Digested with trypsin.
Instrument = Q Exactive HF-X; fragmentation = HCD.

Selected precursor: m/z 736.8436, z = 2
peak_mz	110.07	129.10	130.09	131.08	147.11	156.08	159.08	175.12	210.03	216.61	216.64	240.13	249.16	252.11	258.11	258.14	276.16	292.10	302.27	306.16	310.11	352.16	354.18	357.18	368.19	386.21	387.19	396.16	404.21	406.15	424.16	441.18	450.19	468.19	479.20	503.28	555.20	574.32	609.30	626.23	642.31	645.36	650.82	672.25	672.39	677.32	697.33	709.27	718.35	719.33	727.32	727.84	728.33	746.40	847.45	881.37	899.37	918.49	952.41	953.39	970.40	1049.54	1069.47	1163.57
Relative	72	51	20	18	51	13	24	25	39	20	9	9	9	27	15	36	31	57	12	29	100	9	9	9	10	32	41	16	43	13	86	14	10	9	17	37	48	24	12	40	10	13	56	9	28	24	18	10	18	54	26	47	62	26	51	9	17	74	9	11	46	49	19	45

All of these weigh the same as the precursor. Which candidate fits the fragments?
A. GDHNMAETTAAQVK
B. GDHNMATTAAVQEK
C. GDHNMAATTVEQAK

Answer: B, GDHNMATTAAVQEK.

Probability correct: 0.99
Matched peaks:
ion	m/z
Imm-H	110.07
y1-H2O	129.10
y1-NH3	130.09
y1	147.11
int. HN	252.11
int. QE	258.11
y2-H2O	258.14
y2	276.16
b3-H2O	292.10
b3	310.11
int. VQE	357.18
y3-H2O	386.21
y3-NH3	387.19
a4	396.16
y3	404.21
b4-H2O	406.15
b4	424.16
b9-H2O(2+)	441.18
b9(2+)	450.19
y4	503.28
b5	555.20
y5	574.32
b6	626.23
y12-NH3(2+)	642.31
y6	645.36
y12(2+)	650.82
b7-H2O	709.27
precursor-H2O(2+)	727.84
precursor-NH3(2+)	728.33
y7	746.40
y8	847.45
b9-H2O	881.37
b9	899.37
y9	918.49
b10-NH3	953.39
b10	970.40
y10	1049.54
b11	1069.47
y11	1163.57